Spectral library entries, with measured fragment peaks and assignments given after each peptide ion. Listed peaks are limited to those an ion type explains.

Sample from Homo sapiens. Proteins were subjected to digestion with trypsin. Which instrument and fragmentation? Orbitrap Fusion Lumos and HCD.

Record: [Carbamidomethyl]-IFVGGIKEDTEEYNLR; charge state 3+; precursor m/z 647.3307
(290.184 49) <a2>;
(318.179 27) <b2>;
(417.247 6) <b3>;
(565.304 9) <y4>;
(694.347 11) <y5>;
(733.856 7) <y12^2>;
(734.351 8) <y12^2 iso1>;
(753.361 4) <y13-H2O^2>;
(753.860 4) <y13-H2O^2 iso1>;
(762.366 52) <y13^2>;
(802.896 5) <y14-H2O^2>;
(811.899 100) <y14^2>;
(823.391 5) <y6>;
(876.927 3) <y15-NH3^2>;
(885.434 57) <y15^2>;
(924.434 9) <y7>;
(1039.462 11) <y8>;
(1168.504 18) <y9>;
(1296.599 6) <y10>
Certainty: probable, 85%